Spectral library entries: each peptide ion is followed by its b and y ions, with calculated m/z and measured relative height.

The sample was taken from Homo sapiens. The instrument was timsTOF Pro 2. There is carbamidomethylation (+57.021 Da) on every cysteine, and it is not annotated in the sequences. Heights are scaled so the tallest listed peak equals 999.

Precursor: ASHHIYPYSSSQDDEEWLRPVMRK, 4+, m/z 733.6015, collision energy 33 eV
355.174 : 810 b6²⁺
403.701 : 999 b7²⁺
433.194 : 843 b4
485.233 : 799 b8²⁺
528.749 : 688 b9²⁺
543.324 : 644 y8²⁺
546.278 : 733 b5
572.265 : 283 b10²⁺
630.376 : 677 y5
672.366 : 572 y10²⁺
679.810 : 483 b12²⁺
709.342 : 760 b6
729.880 : 772 y11²⁺
737.323 : 549 b13²⁺
787.393 : 755 y12²⁺
806.394 : 566 b7
851.422 : 472 y13²⁺
894.939 : 616 y14²⁺
938.455 : 588 y15²⁺
969.458 : 250 b8
981.971 : 905 y16²⁺
1056.490 : 516 b9
1063.502 : 688 y17²⁺
1112.029 : 372 y18²⁺
1143.522 : 322 b10

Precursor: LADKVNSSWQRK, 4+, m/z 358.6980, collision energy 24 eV
216.140 : 364 y3²⁺
352.696 : 519 y5²⁺
396.212 : 536 y6²⁺
431.272 : 566 y3
453.233 : 506 y7²⁺
502.767 : 437 y8²⁺
527.319 : 570 b5
565.285 : 412 b10²⁺
566.815 : 459 y9²⁺
617.352 : 356 y4
624.328 : 999 y10²⁺
704.384 : 536 y5
791.416 : 206 y6
905.459 : 90 y7
1004.527 : 313 y8

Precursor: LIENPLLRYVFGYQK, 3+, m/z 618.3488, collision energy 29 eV
227.175 : 958 b2
275.171 : 476 y2
356.218 : 787 b3
495.256 : 652 y4
567.314 : 370 b5
587.324 : 787 y9²⁺
642.325 : 306 y5
680.398 : 746 b6
692.393 : 899 y11²⁺
741.393 : 488 y6
749.414 : 905 y12²⁺
813.936 : 999 y13²⁺
870.478 : 752 y14²⁺

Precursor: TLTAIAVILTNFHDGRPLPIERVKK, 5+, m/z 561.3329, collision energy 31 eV
387.224 : 581 b4
646.912 : 544 y11²⁺
659.420 : 880 y5
670.413 : 723 b7
704.425 : 999 y12²⁺
772.955 : 716 y13²⁺
903.510 : 596 y15²⁺
954.034 : 917 y16²⁺
1010.576 : 611 y17²⁺
1067.118 : 992 y18²⁺

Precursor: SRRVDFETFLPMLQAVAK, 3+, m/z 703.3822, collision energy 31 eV
307.672 : 749 b5²⁺
388.255 : 500 y4
429.249 : 742 y8²⁺
445.728 : 999 b7²⁺
569.786 : 472 b9²⁺
626.328 : 770 b10²⁺
740.374 : 708 b12²⁺
761.405 : 624 b6
796.916 : 486 b13²⁺
857.491 : 631 y8
896.464 : 756 b15²⁺
945.998 : 666 b16²⁺
970.575 : 590 y9
981.517 : 805 b17²⁺
1494.802 : 416 y13

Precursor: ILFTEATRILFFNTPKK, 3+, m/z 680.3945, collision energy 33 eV
227.175 : 662 b2
294.179 : 34 y5²⁺
372.261 : 465 y3
374.244 : 344 b3
466.764 : 310 b8²⁺
475.292 : 299 b4
497.790 : 450 y8²⁺
523.306 : 447 b9²⁺
579.848 : 412 b10²⁺
587.351 : 420 y5
604.334 : 212 b5
675.371 : 405 b6
682.906 : 401 y11²⁺
718.425 : 874 y12²⁺
734.420 : 291 y6
782.946 : 538 y13²⁺
783.938 : 340 b13²⁺
833.470 : 473 y14²⁺
834.461 : 356 b14²⁺
881.488 : 412 y7
907.004 : 999 y15²⁺
932.520 : 261 b8
963.546 : 666 y16²⁺
994.572 : 409 y8
1045.604 : 272 b9
1665.932 : 98 y14

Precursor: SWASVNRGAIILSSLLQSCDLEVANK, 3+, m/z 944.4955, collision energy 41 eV
431.261 : 228 y4
560.304 : 316 y5
678.375 : 626 b13²⁺
695.356 : 637 y12²⁺
782.388 : 404 y14²⁺
929.459 : 336 b9
948.445 : 264 y8
1035.478 : 999 y9
1042.543 : 585 b10
1155.627 : 513 b11
1201.113 : 430 b22²⁺
1276.620 : 357 y11

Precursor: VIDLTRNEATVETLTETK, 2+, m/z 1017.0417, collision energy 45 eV
441.271 : 999 b4
478.251 : 403 y4
542.318 : 566 b5
692.383 : 84 y6
821.425 : 439 y7
941.505 : 505 b8
1021.541 : 289 y9
1341.701 : 331 b12

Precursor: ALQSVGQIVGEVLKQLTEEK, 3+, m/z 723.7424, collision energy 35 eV
203.103 : 244 y3²⁺
276.155 : 227 y2
313.187 : 367 b3
400.219 : 254 b4
405.198 : 138 y3
438.245 : 190 y7²⁺
499.287 : 136 b5
506.246 : 200 y4
556.309 : 108 b6
608.843 : 248 y10²⁺
619.330 : 186 y5
637.354 : 423 y11²⁺
684.367 : 119 b7
686.888 : 405 y12²⁺
743.430 : 342 y13²⁺
747.388 : 240 y6
797.452 : 188 b8
807.459 : 240 y14²⁺
835.970 : 999 y15²⁺
875.483 : 154 y7
885.504 : 190 y16²⁺
896.520 : 156 b9
929.020 : 678 y17²⁺
988.567 : 217 y8
993.049 : 348 y18²⁺
1049.591 : 77 y19²⁺
1087.636 : 46 y9
1273.700 : 292 y11
1372.768 : 102 y12
1485.852 : 121 y13
1613.911 : 21 y14

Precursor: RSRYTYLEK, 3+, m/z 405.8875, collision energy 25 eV
244.140 : 803 b2
276.155 : 650 y2
282.156 : 719 b4²⁺
332.680 : 999 b5²⁺
414.212 : 873 b6²⁺
470.754 : 517 b7²⁺
535.275 : 797 b8²⁺
552.303 : 524 y4
653.350 : 559 y5
664.353 : 566 b5
816.414 : 713 y6
827.416 : 789 b6